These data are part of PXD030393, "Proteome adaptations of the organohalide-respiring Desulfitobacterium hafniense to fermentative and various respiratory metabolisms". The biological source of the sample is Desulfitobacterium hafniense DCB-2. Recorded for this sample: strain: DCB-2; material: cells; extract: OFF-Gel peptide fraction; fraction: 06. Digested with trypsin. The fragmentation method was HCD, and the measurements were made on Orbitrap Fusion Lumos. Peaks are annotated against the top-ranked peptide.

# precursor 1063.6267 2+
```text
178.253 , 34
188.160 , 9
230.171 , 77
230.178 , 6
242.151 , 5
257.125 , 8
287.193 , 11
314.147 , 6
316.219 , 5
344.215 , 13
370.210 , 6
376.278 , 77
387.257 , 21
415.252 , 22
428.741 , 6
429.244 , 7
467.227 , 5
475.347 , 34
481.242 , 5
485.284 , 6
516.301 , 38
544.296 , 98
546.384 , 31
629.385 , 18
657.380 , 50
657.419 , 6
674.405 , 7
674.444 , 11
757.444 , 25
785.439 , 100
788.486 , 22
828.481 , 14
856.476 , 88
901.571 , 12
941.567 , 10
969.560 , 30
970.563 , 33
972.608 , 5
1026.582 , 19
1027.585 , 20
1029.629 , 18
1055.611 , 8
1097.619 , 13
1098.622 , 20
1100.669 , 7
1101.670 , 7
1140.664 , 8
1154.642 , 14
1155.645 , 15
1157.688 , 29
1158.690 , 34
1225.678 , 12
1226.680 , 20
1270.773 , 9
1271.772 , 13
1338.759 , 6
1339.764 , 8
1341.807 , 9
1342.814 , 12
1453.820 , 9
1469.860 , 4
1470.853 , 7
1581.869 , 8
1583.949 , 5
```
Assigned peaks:
- whole tag, 230.171
- int(LQ), 242.151
- int(GAGA), 257.125
- b(1), 287.193
- int(NQA), 314.147
- a(2), 316.219
- b(2), 344.215
- int(QAIG), 370.210
- y(1), 376.278
- a(3), 387.257
- b(3), 415.252
- y(2), 475.347
- a(4), 516.301
- b(4), 544.296
- y(3), 546.384
- a(5), 629.385
- b(5), 657.380
- y(4)-NH3, 657.419
- y(4), 674.444
- a(6), 757.444
- b(6), 785.439
- y(5), 788.486
- a(7), 828.481
- b(7), 856.476
- y(6), 901.571
- a(8), 941.567
- b(8), 969.560
- b(8) 13C, 970.563
- y(7), 972.608
- b(9), 1026.582
- b(9) 13C, 1027.585
- y(8), 1029.629
- b(10), 1097.619
- y(9), 1100.669
- y(9) 13C, 1101.670
- y(10)-NH3, 1140.664
- b(11), 1154.642
- b(11) 13C, 1155.645
- y(10), 1157.688
- y(10) 13C, 1158.690
- b(12), 1225.678
- y(11), 1270.773
- y(11) 13C, 1271.772
- b(13), 1338.759
- b(13) 13C, 1339.764
- y(12), 1341.807
- y(12) 13C, 1342.814
- y(13), 1469.860
- y(13) 13C, 1470.853
Possible peptides:
#1 [+229.1629]-GGAELQAIGAGALNQAVK[+229.1629]: almost certain, 99%
Calculated mass: 2125.2261 Da; Share of listed intensity explained: 88%; Bonds covered: 17 of 17; Protein: Stage V sporulation protein S (Dhaf_3101, B8G063); Position in protein: 27-44; Taxon: Desulfitobacterium hafniense; Neutral mass: 2125.239 Da